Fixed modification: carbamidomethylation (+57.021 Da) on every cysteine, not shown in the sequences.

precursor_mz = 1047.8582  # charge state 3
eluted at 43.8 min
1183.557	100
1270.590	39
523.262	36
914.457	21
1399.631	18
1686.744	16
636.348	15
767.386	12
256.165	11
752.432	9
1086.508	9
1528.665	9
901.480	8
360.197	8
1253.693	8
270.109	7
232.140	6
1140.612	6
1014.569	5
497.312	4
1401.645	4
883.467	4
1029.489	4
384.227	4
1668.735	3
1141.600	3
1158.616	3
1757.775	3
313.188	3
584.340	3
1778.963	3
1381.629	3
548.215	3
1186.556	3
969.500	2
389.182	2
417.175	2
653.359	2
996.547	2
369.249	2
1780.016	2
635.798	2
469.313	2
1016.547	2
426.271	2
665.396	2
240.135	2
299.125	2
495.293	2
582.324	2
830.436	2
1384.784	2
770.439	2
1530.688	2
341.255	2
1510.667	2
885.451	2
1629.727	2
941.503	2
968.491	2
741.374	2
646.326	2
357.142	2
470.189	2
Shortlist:
* ALALGASSVMIGSLLAGTEESPGDFMIYQGR, 0.99
Modifications: none
Elemental formula: C137H221N35O45S2
Calculated monoisotopic mass: 3140.5522 Da
Precursor mass error: +0.2 ppm
Intensity explained: 90%
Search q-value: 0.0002
Organism: Helicobacter pylori
Observed mass: 3140.553 Da
Marked peaks: 232.140 [y2], 256.165 [b3], 270.109 [int. PGD], 313.188 [int. ALGA], 341.255 [a4], 357.142 [int. SPGD], 360.197 [y3], 369.249 [b4], 417.175 [int. PGDF], 426.271 [b5], 469.313 [a6], 497.312 [b6], 523.262 [y4], 548.215 [int. PGDFM], 584.340 [b7], 635.798 [y11²⁺], 636.348 [y5], 653.359 [b8-H2O], 752.432 [b9-H2O], 767.386 [y6], 770.439 [b9], 883.467 [b10-H2O], 901.480 [b10], 914.457 [y7], 996.547 [b11-H2O], 1014.569 [b11], 1029.489 [y8], 1086.508 [y9], 1140.612 [b13-H2O], 1158.616 [b13], 1183.557 [y10], 1186.556 [y22²⁺], 1253.693 [b14-H2O], 1270.590 [y11], 1381.629 [y12-H2O], 1384.784 [b15], 1399.631 [y12], 1510.667 [y13-H2O], 1528.665 [y13], 1629.727 [y14], 1668.735 [y15-H2O], 1686.744 [y15], 1757.775 [y16]

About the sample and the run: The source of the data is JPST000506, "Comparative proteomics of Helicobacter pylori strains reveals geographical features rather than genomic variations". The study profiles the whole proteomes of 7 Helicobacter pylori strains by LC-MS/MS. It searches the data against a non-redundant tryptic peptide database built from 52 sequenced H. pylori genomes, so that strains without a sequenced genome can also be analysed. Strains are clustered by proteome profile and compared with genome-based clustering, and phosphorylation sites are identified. Conditions of this sample: organism: Helicobacter pylori. For digestion, trypsin was used.